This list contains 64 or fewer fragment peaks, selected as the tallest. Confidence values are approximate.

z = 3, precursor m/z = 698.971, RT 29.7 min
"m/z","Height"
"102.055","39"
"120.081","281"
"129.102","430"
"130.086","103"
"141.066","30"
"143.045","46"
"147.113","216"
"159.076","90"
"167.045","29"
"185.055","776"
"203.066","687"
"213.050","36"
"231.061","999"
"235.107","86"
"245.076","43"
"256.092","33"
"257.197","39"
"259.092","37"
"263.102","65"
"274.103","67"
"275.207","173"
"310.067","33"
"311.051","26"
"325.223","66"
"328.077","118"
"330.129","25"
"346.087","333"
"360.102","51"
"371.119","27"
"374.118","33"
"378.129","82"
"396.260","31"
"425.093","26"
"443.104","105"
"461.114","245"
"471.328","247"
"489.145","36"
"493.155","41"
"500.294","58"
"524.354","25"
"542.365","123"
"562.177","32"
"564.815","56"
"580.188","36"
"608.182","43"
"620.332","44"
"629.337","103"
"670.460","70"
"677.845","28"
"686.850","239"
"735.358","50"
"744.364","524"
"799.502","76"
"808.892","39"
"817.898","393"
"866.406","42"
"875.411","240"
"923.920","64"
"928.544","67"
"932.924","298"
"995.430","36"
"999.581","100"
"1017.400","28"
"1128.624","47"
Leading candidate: DDDDFDDEEAEEKAPVKK
Estimated confidence: almost certain, 99%
PTMs: none; Monoisotopic mass: 2093.8913 Da; Intensity explained: 85%; Cleavages seen: 15 of 17; Taxon: Homo sapiens; Measured neutral mass: 2093.891 Da
Ions assigned:
* 102.055 = immonium E
* 120.081 = immonium F
* 129.102 = y1-18
* 130.086 = y1-17
* 147.113 = y1
* 203.066 = a2
* 213.050 = b2-18
* 231.061 = b2
* 235.107 = int. DF-28
* 245.076 = int. DE
* 257.197 = y2-18
* 259.092 = int. EE
* 263.102 = int. DF
* 275.207 = y2
* 325.223 = int. PVK
* 328.077 = b3-18
* 330.129 = int. EEA
* 346.087 = b3
* 360.102 = int. DDE
* 374.118 = int. DEE
* 378.129 = int. DDF
* 396.260 = int. KAPV
* 443.104 = b4-18
* 461.114 = b4
* 471.328 = y4
* 489.145 = int. DDEE
* 493.155 = int. DDDF
* 500.294 = y9(2+)
* 542.365 = y5
* 564.815 = y10(2+)
* 580.188 = a5
* 608.182 = b5
* 620.332 = y11-18(2+)
* 629.337 = y11(2+)
* 670.460 = y6
* 677.845 = y12-18(2+)
* 686.850 = y12(2+)
* 735.358 = y13-18(2+)
* 744.364 = y13(2+)
* 799.502 = y7
* 808.892 = y14-18(2+)
* 817.898 = y14(2+)
* 866.406 = y15-18(2+)
* 875.411 = y15(2+)
* 923.920 = y16-18(2+)
* 928.544 = y8
* 932.924 = y16(2+)
* 999.581 = y9
* 1128.624 = y10

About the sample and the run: Taxonomy: Homo sapiens. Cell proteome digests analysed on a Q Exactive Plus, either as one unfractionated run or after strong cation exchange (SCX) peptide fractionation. Spectra were acquired by HCD fragmentation.